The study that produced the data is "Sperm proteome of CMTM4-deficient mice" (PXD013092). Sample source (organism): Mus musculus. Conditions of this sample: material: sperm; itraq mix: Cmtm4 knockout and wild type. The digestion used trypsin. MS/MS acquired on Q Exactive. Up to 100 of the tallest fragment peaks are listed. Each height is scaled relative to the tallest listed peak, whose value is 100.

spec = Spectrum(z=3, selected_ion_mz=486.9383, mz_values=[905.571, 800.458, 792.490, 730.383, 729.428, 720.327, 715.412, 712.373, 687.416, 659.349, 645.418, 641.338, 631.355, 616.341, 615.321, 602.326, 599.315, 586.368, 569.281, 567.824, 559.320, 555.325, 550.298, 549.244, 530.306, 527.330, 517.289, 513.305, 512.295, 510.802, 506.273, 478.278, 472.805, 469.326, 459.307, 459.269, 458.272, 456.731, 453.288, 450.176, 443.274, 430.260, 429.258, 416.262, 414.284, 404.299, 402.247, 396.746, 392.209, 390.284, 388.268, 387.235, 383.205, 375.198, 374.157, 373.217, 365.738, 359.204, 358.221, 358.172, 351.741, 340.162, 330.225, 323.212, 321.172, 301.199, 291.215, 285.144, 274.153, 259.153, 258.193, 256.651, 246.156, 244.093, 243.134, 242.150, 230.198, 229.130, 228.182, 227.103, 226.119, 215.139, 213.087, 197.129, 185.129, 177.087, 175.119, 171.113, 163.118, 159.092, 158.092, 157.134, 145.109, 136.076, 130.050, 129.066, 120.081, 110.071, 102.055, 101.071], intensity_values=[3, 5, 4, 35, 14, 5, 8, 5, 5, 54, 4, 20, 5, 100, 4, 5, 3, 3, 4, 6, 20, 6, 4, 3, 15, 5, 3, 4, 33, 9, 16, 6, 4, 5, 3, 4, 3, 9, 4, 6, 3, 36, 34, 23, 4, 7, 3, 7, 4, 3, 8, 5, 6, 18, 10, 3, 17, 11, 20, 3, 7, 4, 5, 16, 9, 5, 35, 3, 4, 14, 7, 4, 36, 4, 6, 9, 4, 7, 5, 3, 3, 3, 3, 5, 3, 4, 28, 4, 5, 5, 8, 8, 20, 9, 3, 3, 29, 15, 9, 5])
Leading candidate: [iTRAQ4plex]-NVATEALGALEAR (prob. 0.99)
Modified residues: an iTRAQ 4-plex tag on the N-terminus
Chemical formula: C59[13C]3H107N18[15N]O21
Precursor error: -2.0 ppm
Backbone bonds with an ion: 11 of 12
Measured neutral mass: 1457.793 Da
Matched peaks:
* 616.341 = y(6)
* 659.349 = b(5)
* 246.156 = y(2)
* 730.383 = b(6)
* 429.258 = b(3)
* 512.295 = b(4)-H2O
* 175.119 = y(1)
* 641.338 = b(5)-H2O
* 145.109 = whole tag
* 358.221 = b(2)
* 559.320 = y(5)
* 375.198 = y(3)
* 530.306 = b(4)
* 729.428 = y(7)
* 259.153 = b(1)
* 102.055 = imm E
* 242.150 = int(ALG)
* 157.134 = int(AL-CO)
* 158.092 = y(1)-NH3
* 229.130 = y(2)-NH3
* 243.134 = int(LE)
* 330.225 = a(2)
* 800.458 = y(8)
* 101.071 = int(GA-CO)
* 712.373 = b(6)-H2O
* 631.355 = a(5)
* 171.113 = int(VA)
* 215.139 = int(LE-CO)
* 599.315 = y(6)-NH3
* 185.129 = int(AL)
* 129.066 = int(GA)
* 358.172 = y(3)-NH3